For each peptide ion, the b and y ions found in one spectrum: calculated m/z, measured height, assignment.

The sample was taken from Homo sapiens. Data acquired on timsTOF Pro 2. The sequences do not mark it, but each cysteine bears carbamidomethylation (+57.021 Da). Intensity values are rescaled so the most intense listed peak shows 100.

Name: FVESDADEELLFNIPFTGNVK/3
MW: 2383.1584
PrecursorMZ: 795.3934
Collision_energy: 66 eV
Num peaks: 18
247.144 94 b2
360.224 49 y3
376.187 74 b3
417.246 70 y4
463.219 50 b4
518.293 100 y5
665.362 28 y6
746.414 52 y13++
762.414 66 y7
764.310 31 b7
875.499 43 y8
893.352 32 b8
989.541 29 y9
1022.395 22 b9
1135.479 22 b10
1136.610 34 y10
1248.563 25 b11
1491.821 30 y13

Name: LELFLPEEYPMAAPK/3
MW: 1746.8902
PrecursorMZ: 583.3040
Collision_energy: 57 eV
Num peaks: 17
243.134 100 b2
244.166 50 y2
259.144 15 y5++
307.670 16 y6++
315.203 21 y3
356.218 15 b3
386.240 26 y4
503.286 8 b4
517.280 9 y5
614.333 24 y6
616.370 17 b5
777.396 7 y7
842.466 5 b7
906.439 8 y8
971.508 2 b8
1035.482 11 y9
1132.534 4 y10

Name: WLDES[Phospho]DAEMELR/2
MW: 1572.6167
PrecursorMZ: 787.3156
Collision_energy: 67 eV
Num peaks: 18
175.119 15 y1
288.203 100 y2
300.171 16 b2
415.198 22 b3
417.246 17 y3
544.240 26 b4
548.286 74 y4
677.329 22 y5
711.239 22 b5
748.366 76 y6
826.266 8 b6
863.393 21 y7
1026.345 5 b8
1030.391 19 y8
1159.434 9 y9
1274.461 19 y10
1387.545 10 y11
1399.512 4 b11

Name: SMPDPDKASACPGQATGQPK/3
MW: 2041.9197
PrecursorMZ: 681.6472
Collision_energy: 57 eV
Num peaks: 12
244.166 55 y2
442.235 78 y9++
530.293 100 y5
601.330 90 y6
700.851 83 y14++
729.389 63 y7
786.410 50 y8
883.463 57 y9
912.931 51 y18++
978.451 22 y19++
1114.531 28 y11
1400.695 44 y14

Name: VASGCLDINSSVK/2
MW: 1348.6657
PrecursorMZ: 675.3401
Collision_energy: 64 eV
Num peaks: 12
246.181 91 y2
420.245 62 y4
534.288 44 y5
647.372 51 y6
703.308 46 b7
762.399 100 y7
875.483 9 y8
930.435 44 b9
1035.514 39 y9
1092.535 42 y10
1179.567 69 y11
1250.604 56 y12

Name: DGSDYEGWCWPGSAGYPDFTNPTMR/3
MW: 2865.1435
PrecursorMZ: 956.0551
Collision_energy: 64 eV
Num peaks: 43
252.634 4 y4++
260.088 8 b3
306.159 13 y2
375.115 38 b4
407.207 6 y3
433.713 6 y7++
491.227 3 y8++
504.260 49 y4
538.178 14 b5
539.753 49 y9++
618.303 30 y5
621.285 21 y10++
667.221 23 b6
685.314 6 y12++
719.350 33 y6
724.242 6 b7
728.830 6 y13++
757.341 5 y14++
805.867 35 y15++
866.419 66 y7
898.907 15 y16++
910.321 10 b8
978.922 6 y17++
981.446 38 y8
1070.352 14 b9
1071.962 6 y18++
1078.499 100 y9
1164.994 8 y20++
1241.562 9 y10
1246.525 8 y21++
1256.431 11 b10
1298.583 21 y11
1353.484 5 b11
1369.620 3 y12
1410.505 6 b12
1456.653 1 y13
1497.538 7 b13
1513.674 9 y14
1568.575 7 b14
1610.727 9 y15
1625.596 8 b15
1788.659 4 b16
1796.806 5 y16